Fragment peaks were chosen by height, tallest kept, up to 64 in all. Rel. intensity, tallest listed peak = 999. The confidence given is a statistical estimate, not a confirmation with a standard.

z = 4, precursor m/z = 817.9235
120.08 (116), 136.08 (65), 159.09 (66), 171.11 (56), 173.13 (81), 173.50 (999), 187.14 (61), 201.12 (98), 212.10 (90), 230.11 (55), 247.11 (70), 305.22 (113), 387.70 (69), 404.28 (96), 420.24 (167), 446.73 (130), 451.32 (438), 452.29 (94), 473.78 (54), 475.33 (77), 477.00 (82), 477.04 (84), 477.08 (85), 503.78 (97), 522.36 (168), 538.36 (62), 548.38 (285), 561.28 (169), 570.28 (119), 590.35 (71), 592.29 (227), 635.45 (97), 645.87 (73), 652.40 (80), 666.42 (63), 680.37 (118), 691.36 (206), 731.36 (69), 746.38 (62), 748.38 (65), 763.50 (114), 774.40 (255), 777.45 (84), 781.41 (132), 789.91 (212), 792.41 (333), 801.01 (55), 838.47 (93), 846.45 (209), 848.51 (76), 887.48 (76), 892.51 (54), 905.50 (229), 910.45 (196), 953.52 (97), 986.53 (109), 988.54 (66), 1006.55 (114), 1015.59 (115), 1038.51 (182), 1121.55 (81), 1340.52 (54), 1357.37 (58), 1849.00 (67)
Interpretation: [TMTpro]-DGDVTITNDGATILSMMDVDHQIAK[TMTpro]
How sure: almost certain
Other candidates: none in contention
Formula: C126[13C]14H232N32[15N]4O48S2
Explained intensity: 41%
Backbone bonds with an ion: 15 of 24
Protein: T-complex protein 1 subunit epsilon (Cct5, P80316)
Species: Mus musculus
Residues the ladder does not order: G2-D3, N8-A11, T12-I13, M16-V19, D20-H21
Assignments:
ion	m/z
y1	451.32
y2	522.36
y3	635.45
y4	763.50
y6	1015.59
y10++	746.38
y11++	789.91
y12++	846.45
y14++	953.52
b1	420.24
b3	592.29
b4	691.36
b5	792.41
b6	905.50
b7	1006.55
b5-H2O	774.40
b6-H2O	887.48
b7-H2O	988.54
int GAT-H2O	212.10
int GAT	230.11
intact tag	305.22

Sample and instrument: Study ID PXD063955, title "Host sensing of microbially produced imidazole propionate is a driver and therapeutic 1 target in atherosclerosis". Taxon: Mus musculus. Digestion enzyme: trypsin. Fragmentation: HCD; instrument: Orbitrap Fusion.